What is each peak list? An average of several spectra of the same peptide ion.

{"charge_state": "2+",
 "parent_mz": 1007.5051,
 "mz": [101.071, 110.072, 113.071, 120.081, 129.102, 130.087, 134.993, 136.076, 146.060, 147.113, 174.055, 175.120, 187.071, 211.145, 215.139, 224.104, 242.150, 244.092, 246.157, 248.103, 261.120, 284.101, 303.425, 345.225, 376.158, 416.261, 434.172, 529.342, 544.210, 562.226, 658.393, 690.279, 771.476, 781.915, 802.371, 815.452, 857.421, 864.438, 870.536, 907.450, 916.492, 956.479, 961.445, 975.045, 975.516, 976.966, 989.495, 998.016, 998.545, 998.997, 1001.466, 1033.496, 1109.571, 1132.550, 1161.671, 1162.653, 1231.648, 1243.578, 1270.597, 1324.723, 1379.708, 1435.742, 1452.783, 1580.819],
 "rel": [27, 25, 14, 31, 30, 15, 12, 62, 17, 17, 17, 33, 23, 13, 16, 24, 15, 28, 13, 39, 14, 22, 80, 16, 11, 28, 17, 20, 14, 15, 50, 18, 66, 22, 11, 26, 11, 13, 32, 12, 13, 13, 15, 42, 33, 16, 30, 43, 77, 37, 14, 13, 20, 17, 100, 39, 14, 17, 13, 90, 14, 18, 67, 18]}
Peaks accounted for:
mz,ion
175.12,y(1) +R
246.16,y(2) +A
345.23,y(3) +V
416.26,y(4) +A
529.34,y(5) +L
658.39,y(6) +E
771.48,y(7) +I
870.54,y(8) +V
1161.67,y(10) +YQ
1324.72,y(11) +Y
1452.78,y(12) +Q
1580.82,y(13) +Q
187.07,b(2) +DA
244.09,b(3) +G
434.17,b(4) +W[Trp->Kynurenin]
562.23,b(5) +Q
690.28,b(6) +Q
1435.74,y(12)-NH3
781.92,y(13)-H2O²⁺
544.21,b(5)-H2O
999.00,precursor-NH3²⁺
242.15,int AVA
248.10,int GW[Trp->Kynurenin]
376.16,int GW[Trp->Kynurenin]Q
101.07,imm Q
136.08,imm Y
Assignment: DAGW[Trp->Kynurenin]QQYYQVIELAVAR [very high, 99%]
Modified residues: oxidation to kynurenine on W4 | Molecular formula: C91H136N24O28 | Theoretical neutral mass: 2012.9956 Da | Matched intensity: 50% | Bond coverage: 14 of 16 | From protein: Probable hypoxanthine oxidase XdhD (xdhD, Q46814) | Residues: 135-151 | Stretches of unproven order: D1-A2, Y8-Q9

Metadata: Taxonomy: Escherichia coli. Peptide fragmentation: HCD.